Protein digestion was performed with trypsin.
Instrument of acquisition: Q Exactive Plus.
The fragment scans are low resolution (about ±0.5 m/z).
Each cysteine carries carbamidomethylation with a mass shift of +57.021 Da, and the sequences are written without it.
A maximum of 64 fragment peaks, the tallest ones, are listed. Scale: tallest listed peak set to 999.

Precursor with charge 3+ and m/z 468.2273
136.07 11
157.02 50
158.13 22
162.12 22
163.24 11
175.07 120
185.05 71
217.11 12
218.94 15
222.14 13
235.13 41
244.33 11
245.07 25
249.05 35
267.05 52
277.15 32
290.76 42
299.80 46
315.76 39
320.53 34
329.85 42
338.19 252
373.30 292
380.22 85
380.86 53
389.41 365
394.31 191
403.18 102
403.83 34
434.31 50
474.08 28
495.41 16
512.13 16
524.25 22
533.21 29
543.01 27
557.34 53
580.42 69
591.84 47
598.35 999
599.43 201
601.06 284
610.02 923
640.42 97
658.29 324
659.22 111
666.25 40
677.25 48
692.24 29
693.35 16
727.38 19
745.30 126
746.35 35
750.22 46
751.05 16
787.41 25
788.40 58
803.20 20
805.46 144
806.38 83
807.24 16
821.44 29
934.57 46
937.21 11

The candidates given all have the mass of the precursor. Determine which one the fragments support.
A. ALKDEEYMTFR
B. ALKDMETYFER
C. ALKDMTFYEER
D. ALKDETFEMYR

ALKDETFEMYR (D).

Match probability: 0.99
Ions assigned: 598.35 -> y4, 610.02 -> y9++, 658.29 -> b6, 373.30 -> y5++, 338.19 -> y2, 599.43 -> y4 isotope, 394.31 -> b7-H2O++, 805.46 -> b7, 745.30 -> y5, 175.07 -> y1, 659.22 -> b6 isotope, 403.18 -> b7++, 806.38 -> b7 isotope, 185.05 -> b2, 788.40 -> b7-NH3, 557.34 -> b5, 934.57 -> b8, 329.85 -> b6++, 235.13 -> y3++, 666.25 -> y10++, 746.35 -> y5 isotope, 533.21 -> b9++, 787.41 -> b7-H2O, 524.25 -> b9-H2O++, 136.07 -> imm. Y